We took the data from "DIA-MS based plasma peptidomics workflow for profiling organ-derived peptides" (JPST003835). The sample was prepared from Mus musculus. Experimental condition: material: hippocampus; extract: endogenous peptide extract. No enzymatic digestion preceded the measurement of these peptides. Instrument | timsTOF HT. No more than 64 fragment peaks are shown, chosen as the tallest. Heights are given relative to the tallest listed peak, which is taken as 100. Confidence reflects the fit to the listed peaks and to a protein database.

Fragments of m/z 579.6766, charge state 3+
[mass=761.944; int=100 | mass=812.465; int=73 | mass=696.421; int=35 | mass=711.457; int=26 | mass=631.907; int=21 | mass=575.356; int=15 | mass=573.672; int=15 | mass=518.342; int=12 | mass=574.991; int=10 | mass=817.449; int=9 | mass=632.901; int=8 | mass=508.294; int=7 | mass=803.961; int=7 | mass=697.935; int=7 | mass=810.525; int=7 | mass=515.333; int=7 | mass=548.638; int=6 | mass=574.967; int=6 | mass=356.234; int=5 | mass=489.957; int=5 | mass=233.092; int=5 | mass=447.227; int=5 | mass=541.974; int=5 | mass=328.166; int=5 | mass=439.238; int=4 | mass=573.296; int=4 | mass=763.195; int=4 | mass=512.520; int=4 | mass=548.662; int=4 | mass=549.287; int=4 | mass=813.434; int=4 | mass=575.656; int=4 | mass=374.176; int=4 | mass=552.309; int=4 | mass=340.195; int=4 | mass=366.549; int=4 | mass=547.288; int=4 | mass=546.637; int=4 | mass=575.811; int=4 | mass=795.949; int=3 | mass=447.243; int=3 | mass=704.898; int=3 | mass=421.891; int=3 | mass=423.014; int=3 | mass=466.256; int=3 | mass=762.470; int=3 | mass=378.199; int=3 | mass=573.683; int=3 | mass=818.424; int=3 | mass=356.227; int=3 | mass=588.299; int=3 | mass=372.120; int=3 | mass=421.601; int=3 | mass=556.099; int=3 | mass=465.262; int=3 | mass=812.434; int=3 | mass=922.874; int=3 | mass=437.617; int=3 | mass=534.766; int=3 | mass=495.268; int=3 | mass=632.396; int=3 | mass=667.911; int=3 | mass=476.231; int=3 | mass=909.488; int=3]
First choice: LTMEINPKVPVNLLR
Confidence in the match: 0.99
Alternatives: none close
Modified residues: none
Chemical formula: C78H137N21O21S
Monoisotopic mass: 1736.0019 Da
Explained intensity: 63%
Bond coverage: 9 of 14
Species: Mus musculus
Observed mass: 1736.008 Da
Annotated peaks: 515.33 is y4, 711.46 is y6 +PV, 356.23 is y6^2, 810.53 is y7 +V, 518.34 is y9^2 +PK, 575.36 is y10^2 +N, 631.91 is y11^2 +I, 696.42 is y12^2 +E, 761.94 is y13^2 +M, 812.47 is y14^2 +T, 588.30 is b5, 803.96 is y14-17^2, 328.17 is b3-18, 909.49 is b8-18, 573.67 is precursor-18^3, 374.18 is int(MEI)